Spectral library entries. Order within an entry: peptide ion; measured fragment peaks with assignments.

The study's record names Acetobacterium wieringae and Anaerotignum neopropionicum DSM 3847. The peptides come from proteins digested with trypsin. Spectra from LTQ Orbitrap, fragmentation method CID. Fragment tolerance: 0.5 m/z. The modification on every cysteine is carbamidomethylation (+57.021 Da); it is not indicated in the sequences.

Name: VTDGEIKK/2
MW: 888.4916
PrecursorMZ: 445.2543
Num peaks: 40
128.09 74
129.21 35
147.08 42 y(1)
173.00 91 a(2)
201.21 160 b(2)
287.72 32 y(5)^2+
298.12 55 b(3)-H2O
336.34 28
338.23 31
340.97 65
345.29 66
373.52 29
386.69 48
388.00 84
389.17 99
395.88 421 y(7)^2+
400.88 106
405.87 50
412.62 79
413.32 36
427.28 120
427.97 122
429.13 425
430.01 36
436.42 877 precursor-H2O^2+
484.16 43 b(5)-H2O
502.28 50 b(5)
547.44 42
574.44 334 y(5)
575.44 48 y(5) iso1
597.45 48 b(6)-H2O
615.19 61 b(6)
641.86 34
671.44 85 y(6)-H2O
689.37 999 y(6)
690.48 128 y(6) iso1
743.35 38 b(7)
761.22 61
790.46 333 y(7)
800.53 72
Estimated probability: 0.99

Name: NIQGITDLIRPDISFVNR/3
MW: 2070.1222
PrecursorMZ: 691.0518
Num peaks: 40
200.07 50 a(2)
356.26 72 b(3)
474.36 50 y(8)^2+
509.34 55 b(5)-NH3
526.20 46 b(5)
549.26 36
552.35 320 y(9)^2+
553.19 79
562.98 139 b(10)^2+
568.88 44
572.41 75
609.34 160 b(6)-H2O or y(10)^2+
610.08 109
615.73 244 y(16)^3+
652.94 35
656.89 76
665.65 78 y(11)^2+
673.77 49
679.48 75
681.79 206
682.63 175
723.18 137 y(12)^2+
735.51 35 y(6)
773.71 514 y(13)^2+
829.94 60 y(14)^2+
830.64 111
858.81 990 y(15)^2+
895.53 36
897.62 70
913.84 489
914.70 275
922.44 999 y(16)^2+
923.16 677
947.55 157 y(8)
948.65 51 y(8) iso1
950.22 36
968.44 72 b(9)
984.37 234
1154.41 112
1155.54 55
Estimated probability: 0.99

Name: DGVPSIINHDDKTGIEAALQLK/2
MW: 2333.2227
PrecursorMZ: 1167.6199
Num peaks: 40
772.36 71 y(7)
875.26 94
883.74 82 y(16)^2+
892.41 97
893.87 64
942.25 96
950.80 82
959.27 106
1023.86 367
1031.42 64 b(10)-NH3
1032.39 999 y(19)^2+
1037.30 79
1038.37 195
1043.50 108 y(10)
1044.50 60 y(10) iso1
1048.44 128 b(10)
1049.55 74 b(10) iso1
1085.91 84
1086.69 63
1094.54 140 b(21)^2+
1095.17 102
1101.69 517
1103.65 89
1109.98 730 y(21)^2+
1110.69 686
1111.39 62
1149.43 108
1150.12 107
1150.76 434
1158.97 85
1286.64 221 y(12)
1287.71 120 y(12) iso1
1401.64 155 y(13)
1538.72 117 y(14)
1539.97 74
1562.74 74 b(15)
1563.55 92
1652.88 179 y(15)
1653.99 76 y(15) iso1
1691.67 67 b(16)
Estimated probability: 0.99

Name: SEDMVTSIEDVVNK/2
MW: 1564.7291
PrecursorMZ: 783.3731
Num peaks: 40
261.28 65 y(2)
332.21 80 b(3)
360.27 99 y(3)
445.03 55 b(4)-H2O
459.35 78 y(4)
463.20 51 b(4)
510.17 67
534.18 46 a(5)
544.02 117
562.24 239 b(5)
574.29 124 y(5)
645.21 111 b(6)-H2O
663.17 117 b(6)
703.35 402 y(6)
732.19 62 b(7)-H2O
738.30 54
763.78 50
764.80 67
765.54 124
816.54 130 y(7)
827.11 109
845.27 170 b(8)-H2O
863.18 98 b(8)
903.59 299 y(8)
974.26 52 b(9)-H2O
992.27 67 b(9)
1003.96 125
1004.57 999 y(9)
1055.64 199
1056.54 222
1103.48 199 y(10)
1107.35 56 b(10)
1169.73 63
1188.38 109 b(11)-H2O
1206.39 149 b(11)
1234.49 56 y(11)
1287.37 109 b(12)-H2O
1305.37 171 b(12)
1349.41 84 y(12)
1419.21 72
Estimated probability: 0.99

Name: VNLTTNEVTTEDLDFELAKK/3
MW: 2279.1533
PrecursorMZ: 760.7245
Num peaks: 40
327.21 47 b(3)
411.35 28
654.84 21 y(11)^2+
677.97 24
683.93 53
689.91 28
705.59 52 y(12)^2+
710.68 21
715.84 38 b(13)^2+
721.97 41
727.73 43
734.63 27
735.54 26
742.83 51
743.60 158
748.48 47
749.17 505
752.19 19
819.38 35 y(14)^2+
826.50 39
870.00 41
876.42 86 y(15)^2+
877.11 81
918.28 24
926.95 388 y(16)^2+
927.57 271
950.87 41
951.67 24
959.70 35
963.69 22 y(8)
969.28 29
977.75 999 y(17)^2+
978.76 52
990.14 19
1025.21 86 y(18)-H2O^2+
1033.95 566 y(18)^2+
1034.57 495
1073.41 30 b(10)
1091.30 123 y(19)^2+
1096.54 20
Estimated probability: 0.99